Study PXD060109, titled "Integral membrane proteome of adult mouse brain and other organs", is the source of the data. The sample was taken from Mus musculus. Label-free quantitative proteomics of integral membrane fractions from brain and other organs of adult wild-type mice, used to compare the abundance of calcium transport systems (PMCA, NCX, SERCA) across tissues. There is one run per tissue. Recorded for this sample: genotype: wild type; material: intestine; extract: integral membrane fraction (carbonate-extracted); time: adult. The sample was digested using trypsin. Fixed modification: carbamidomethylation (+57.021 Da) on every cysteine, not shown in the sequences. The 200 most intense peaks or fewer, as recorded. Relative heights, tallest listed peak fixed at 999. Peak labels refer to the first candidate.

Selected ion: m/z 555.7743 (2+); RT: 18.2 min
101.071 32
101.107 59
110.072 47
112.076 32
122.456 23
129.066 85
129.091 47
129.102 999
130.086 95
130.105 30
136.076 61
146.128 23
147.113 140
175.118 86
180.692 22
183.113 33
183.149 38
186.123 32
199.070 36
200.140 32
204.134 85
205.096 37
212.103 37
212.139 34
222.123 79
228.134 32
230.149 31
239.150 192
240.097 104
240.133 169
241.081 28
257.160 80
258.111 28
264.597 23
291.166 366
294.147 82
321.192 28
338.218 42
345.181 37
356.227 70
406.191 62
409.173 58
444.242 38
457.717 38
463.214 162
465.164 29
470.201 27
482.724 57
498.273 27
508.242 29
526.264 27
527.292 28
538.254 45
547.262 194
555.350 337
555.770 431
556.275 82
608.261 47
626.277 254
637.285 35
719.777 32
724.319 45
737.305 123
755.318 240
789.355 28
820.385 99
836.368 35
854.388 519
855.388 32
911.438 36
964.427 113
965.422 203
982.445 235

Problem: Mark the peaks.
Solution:
y1 +K: 147.113
y2 +G: 204.134
y3 +S: 291.166
y4 +D: 406.191
y5 +G: 463.214
y6 +Y: 626.277
y7 +E: 755.318
y8 +V: 854.388
y9 +Q: 982.445
b2 +KQ: 257.160
b3 +V: 356.227
b7: 820.385
b9 +SG: 964.427
b9^2+: 482.724
y1-H2O: 129.102
y1-NH3: 130.086
y2-H2O: 186.123
y6-H2O: 608.261
y7-H2O: 737.305
y8-H2O: 836.368
y9-NH3: 965.422
b2-H2O: 239.150
b2-NH3: 240.133
b3-H2O: 338.218
a1: 101.107
parent-NH3^2+: 547.262
parent^2+: 555.770
int. QV-CO: 200.140
int. QV: 228.134
int. EYGD: 465.164
immonium Q: 101.071
immonium Y: 136.076
y1-H2O isotope: 130.105
parent^2+ isotope: 556.275
y8 isotope: 855.388

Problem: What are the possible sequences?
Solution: KQVEYGDSGK (very high, 99%)

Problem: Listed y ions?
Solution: y1, y2, y3, y4, y5, y6, y7, y8 and y9.

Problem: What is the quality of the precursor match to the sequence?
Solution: Compared with the calculated m/z (555.7749), the error amounts to -1.1 ppm.

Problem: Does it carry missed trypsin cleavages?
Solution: Number missed: 1, directly after K1.

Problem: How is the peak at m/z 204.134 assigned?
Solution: The peak at m/z 204.134 is assigned to y2, which represents the last 2 residues (GK), charge 1+.